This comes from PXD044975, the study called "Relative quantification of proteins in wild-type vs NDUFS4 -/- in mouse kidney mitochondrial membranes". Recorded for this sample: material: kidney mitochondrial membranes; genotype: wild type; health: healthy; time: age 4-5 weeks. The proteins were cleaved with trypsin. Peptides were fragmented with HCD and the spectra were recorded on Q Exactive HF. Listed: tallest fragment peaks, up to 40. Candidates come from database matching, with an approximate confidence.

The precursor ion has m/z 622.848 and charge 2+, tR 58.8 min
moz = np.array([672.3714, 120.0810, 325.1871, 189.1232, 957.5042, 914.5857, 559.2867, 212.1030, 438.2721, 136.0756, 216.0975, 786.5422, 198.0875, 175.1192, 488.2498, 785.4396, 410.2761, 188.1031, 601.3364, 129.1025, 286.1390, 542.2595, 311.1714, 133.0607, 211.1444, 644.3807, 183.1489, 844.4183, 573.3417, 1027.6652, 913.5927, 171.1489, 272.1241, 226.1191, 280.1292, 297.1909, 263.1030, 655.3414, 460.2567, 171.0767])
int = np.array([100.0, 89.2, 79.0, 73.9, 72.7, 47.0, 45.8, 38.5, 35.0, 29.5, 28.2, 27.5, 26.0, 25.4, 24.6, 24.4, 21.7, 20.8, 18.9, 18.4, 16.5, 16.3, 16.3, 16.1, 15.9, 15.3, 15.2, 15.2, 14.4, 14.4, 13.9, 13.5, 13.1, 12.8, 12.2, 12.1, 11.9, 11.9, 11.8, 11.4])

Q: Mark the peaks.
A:
* 189.1232 = y(2) +VA
* 211.1444 = b(2) +IP
* 325.1871 = b(3) +N
* 438.2721 = b(4) +I
* 601.3364 = b(5) +Y
* 672.3714 = b(6) +A
* 957.5042 = b(9) +IGD
* 655.3414 = b(6)-NH3
* 183.1489 = a(2)
* 297.1909 = a(3)
* 410.2761 = a(4)
* 573.3417 = a(5)
* 644.3807 = a(6)
* 212.1030 = int PN
* 272.1241 = int GDV
* 286.1390 = int IGD
* 488.2498 = int PNIY
* 559.2867 = int PNIYA
* 136.0756 = imm Y

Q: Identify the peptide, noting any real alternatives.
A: IPNIYAIGDVVA, secure, 99%

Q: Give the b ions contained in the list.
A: b2, b3, b4, b5, b6 and b9.